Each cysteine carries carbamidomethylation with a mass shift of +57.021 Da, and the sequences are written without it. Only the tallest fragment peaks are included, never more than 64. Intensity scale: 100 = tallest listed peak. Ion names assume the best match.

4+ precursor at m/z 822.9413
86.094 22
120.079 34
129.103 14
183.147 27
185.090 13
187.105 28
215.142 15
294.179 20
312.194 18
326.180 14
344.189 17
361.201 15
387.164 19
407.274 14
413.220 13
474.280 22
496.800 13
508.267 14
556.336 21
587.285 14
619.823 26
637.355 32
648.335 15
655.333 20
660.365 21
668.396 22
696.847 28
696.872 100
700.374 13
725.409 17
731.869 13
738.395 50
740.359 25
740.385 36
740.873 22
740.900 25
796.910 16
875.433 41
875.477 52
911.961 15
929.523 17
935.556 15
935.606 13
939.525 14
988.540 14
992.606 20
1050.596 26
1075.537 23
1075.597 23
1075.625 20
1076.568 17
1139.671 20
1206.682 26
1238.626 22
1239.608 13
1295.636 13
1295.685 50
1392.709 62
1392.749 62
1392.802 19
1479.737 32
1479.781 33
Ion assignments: y2 +WR at 361.201, y3 +L at 474.280, y4 +Y at 637.355, y5 +T at 738.395, y7 +IH at 988.540, y9 +YS at 1238.626, y9(2+) at 619.823, y10 +G at 1295.636, y10(2+) at 648.335, y11 +P at 1392.709, y11(2+) at 696.847, y12 +S at 1479.737, y12(2+) at 740.385, y13(2+) +I at 796.910, y15(2+) +ET at 911.961, b10 at 1050.596, b12 +VG at 1206.682, y12-NH3(2+) at 731.869, b5-H2O at 508.267, b14-NH3(2+) at 725.409, a2 at 187.105, internal PLT-H2O at 294.179, internal PLT at 312.194, internal PLTIKD at 668.396, immonium L/I at 86.094, immonium F at 120.079
Leading candidate: DVPLTIKDPAVGFLETISPGYSIHTYLWR
Match confidence: probable, 90%
Next best: none in contention
PTMs: none | Calculated monoisotopic mass: 3287.7231 Da | Error: +4.0 ppm | Intensity explained: 42% | Backbone bonds with an ion: 13 of 28 | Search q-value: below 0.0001 | Measured neutral mass: 3287.736 Da

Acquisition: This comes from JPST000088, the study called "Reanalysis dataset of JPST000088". Biological source: Homo sapiens. Proteolytic enzyme: trypsin. What were the spectra measured on? TripleTOF 5600.